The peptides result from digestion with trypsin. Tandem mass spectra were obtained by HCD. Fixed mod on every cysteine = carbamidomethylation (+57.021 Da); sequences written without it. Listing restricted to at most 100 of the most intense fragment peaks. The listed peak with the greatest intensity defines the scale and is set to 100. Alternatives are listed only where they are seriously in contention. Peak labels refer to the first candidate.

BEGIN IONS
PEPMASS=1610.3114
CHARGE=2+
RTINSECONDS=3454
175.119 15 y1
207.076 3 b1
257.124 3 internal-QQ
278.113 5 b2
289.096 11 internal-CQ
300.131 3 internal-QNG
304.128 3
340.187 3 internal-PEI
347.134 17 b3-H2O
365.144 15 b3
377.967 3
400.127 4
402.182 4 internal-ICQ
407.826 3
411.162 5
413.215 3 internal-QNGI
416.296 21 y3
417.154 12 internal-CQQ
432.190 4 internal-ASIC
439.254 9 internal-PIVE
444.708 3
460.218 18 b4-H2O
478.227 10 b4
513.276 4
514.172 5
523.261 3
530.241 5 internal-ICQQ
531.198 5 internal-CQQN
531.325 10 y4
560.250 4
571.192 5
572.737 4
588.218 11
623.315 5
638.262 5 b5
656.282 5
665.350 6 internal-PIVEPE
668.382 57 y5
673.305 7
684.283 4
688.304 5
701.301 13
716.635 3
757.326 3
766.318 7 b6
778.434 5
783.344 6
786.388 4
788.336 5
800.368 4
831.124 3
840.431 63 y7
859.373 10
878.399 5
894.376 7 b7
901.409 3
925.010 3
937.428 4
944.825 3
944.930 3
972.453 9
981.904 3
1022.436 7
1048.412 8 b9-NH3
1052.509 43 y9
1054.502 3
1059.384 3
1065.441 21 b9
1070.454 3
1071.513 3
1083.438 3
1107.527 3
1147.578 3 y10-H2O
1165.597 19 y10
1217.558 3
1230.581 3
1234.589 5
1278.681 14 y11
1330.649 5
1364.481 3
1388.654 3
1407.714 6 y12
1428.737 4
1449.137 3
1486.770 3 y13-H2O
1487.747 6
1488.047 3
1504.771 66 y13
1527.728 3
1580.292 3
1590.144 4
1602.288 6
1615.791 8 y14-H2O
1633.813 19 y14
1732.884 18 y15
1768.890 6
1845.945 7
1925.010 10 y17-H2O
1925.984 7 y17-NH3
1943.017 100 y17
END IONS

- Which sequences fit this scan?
  (+43.01)-YASICQQNGIVPIVEPEILPDGDHDLKR
Posterior probability: 99%

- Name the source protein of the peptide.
  Fructose-bisphosphate aldolase C (ALDOC, P09972), residues 174 to 201 (other genes whose proteins hold it: 1).

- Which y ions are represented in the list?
  y1, y3, y4, y5, y7, y9, y10, y11, y12, y13, y14, y15 and y17.